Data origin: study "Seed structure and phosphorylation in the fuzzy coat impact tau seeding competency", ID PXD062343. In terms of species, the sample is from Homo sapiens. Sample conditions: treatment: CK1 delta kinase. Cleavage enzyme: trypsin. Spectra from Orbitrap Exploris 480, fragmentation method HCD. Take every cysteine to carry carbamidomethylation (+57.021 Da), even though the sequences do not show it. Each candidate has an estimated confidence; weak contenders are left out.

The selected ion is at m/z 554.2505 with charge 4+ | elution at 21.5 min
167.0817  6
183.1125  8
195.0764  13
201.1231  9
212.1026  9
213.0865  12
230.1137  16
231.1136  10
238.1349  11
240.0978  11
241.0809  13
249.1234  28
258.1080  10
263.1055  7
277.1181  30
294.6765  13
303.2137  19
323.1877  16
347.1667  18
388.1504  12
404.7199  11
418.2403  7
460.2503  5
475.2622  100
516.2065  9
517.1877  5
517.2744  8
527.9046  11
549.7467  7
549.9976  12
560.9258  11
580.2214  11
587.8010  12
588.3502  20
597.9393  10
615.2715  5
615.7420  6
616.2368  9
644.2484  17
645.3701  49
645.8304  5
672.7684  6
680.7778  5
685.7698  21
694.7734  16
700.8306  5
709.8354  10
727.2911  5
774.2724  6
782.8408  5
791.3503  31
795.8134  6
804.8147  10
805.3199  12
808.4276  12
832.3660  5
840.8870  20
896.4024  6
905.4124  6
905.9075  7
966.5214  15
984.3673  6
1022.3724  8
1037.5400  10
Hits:
1. QEFEVM[Dioxidation]EDHAGTYGLGDRK [90%]
Chemical formula: C93H140N26O35S
Calculated mass: 2212.9695 Da
Cleavages seen: 13 of 18
Protein match: Microtubule-associated protein tau (MAPT, P10636)
Protein positions: 6-24
Order taken from the database: Q1-E2, E7-D8, A10-T12, R18-K19
Identified fragments: {"230.1137": "a2+", "238.1349": "y4++", "240.0978": "b2-H2O+", "241.0809": "b2-NH3+", "249.1234": "int(EF-CO)", "258.1080": "b2+", "263.1055": "int(VM[Dioxidation])", "277.1181": "int(EF)", "294.6765": "y5++", "303.2137": "y2+", "323.1877": "y6++", "388.1504": "b3-NH3+", "404.7199": "y7++", "418.2403": "y3+", "475.2622": "y4+", "516.2065": "b4-H2O+", "517.1877": "b4-NH3+", "527.9046": "y14+++", "549.7467": "p-H2O++++", "549.9976": "p-NH3++++", "560.9258": "y15+++", "580.2214": "b9-H2O++", "587.8010": "y11++", "588.3502": "y5+", "615.2715": "b5-H2O+", "615.7420": "b10-H2O++", "616.2368": "b10-NH3++", "644.2484": "b11-H2O++", "645.3701": "y6+", "694.7734": "b12-H2O++", "700.8306": "y13-H2O++", "709.8354": "y13++", "782.8408": "y14-NH3++", "791.3503": "y14++", "804.8147": "b14-H2O++", "805.3199": "b14-H2O++ 13C", "808.4276": "y7+", "832.3660": "y15-NH3++", "840.8870": "y15++", "896.4024": "y16-H2O++", "905.4124": "y16++", "905.9075": "y16++ 13C", "1022.3724": "b8-H2O+", "1037.5400": "y10+"}